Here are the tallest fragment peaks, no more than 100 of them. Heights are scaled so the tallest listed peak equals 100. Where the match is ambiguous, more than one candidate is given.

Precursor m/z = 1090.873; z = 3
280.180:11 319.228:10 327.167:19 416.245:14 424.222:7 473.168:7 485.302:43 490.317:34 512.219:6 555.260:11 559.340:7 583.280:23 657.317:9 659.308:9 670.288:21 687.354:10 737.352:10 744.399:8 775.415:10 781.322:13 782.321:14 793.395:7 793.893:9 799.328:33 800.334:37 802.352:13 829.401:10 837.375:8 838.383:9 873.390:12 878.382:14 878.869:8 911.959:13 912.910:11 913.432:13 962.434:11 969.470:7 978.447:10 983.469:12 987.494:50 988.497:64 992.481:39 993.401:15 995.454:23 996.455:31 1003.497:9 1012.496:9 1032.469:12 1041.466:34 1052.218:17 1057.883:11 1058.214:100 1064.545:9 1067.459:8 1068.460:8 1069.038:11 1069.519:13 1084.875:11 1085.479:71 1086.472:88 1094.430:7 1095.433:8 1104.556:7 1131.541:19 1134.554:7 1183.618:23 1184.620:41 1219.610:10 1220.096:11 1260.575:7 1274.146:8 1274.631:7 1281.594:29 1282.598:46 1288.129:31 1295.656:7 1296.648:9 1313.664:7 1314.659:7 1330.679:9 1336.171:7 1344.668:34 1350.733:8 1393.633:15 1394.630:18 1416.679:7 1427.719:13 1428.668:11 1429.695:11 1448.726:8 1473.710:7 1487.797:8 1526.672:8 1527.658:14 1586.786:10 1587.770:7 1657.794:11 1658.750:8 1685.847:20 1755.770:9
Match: R(+6.02)PTPNDDTLDEGVGLVHSNIATEHIPS(+79.97)PAK(+4.03), probability 95%
Elemental formula: C130[13C]6H215[2H]4N40O51P; Intensity explained: 29%; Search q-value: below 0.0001; From protein: Hydroxymethylglutaryl-CoA synthase, cytoplasmic (HMGCS1, Q01581); Taxon: Homo sapiens; Neutral mass: 3269.597 Da
Fragment ions: y3 (319.228); y5 (583.280); y10 (1134.554); y13 (1448.726); y14(2+) (793.395); b6 (687.354); b10 (1131.541); b11 (1260.575); b12(2+) (659.308); b13 (1416.679); b14 (1473.710); b14(2+) (737.352); b15 (1586.786); b15(2+) (793.893); b16 (1685.847); b17(2+) (911.959); b19(2+) (1012.496); b20(2+) (1069.038); b21(2+) (1104.556); b23(2+) (1219.610); b24(2+) (1288.129); b25(2+) (1344.668); y5-H3PO4 (485.302); y13-H3PO4 (1350.733); y14-H3PO4 (1487.797); y14-H3PO4(2+) (744.399); b19-H2O(2+) (1003.497); b25-NH3(2+) (1336.171); b27-H3PO4(2+) (1427.719); precursor-H3PO4(3+) (1058.214); precursor-H2O(3+) (1084.875)

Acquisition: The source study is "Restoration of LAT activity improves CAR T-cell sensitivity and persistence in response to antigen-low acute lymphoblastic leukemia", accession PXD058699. The sample under study is from Homo sapiens. Recorded for this sample: strain: Jurkat (CD22BBz CAR clone) co-incubated with NALM6; material: cells; time: 15 min co-incubation; extract: phosphopeptides (TiO2 and Fe-NTA enrichment); fraction: high pH fraction 5. Peptides were generated by digestion with trypsin. Instrument: Q Exactive HF-X; fragmentation: HCD.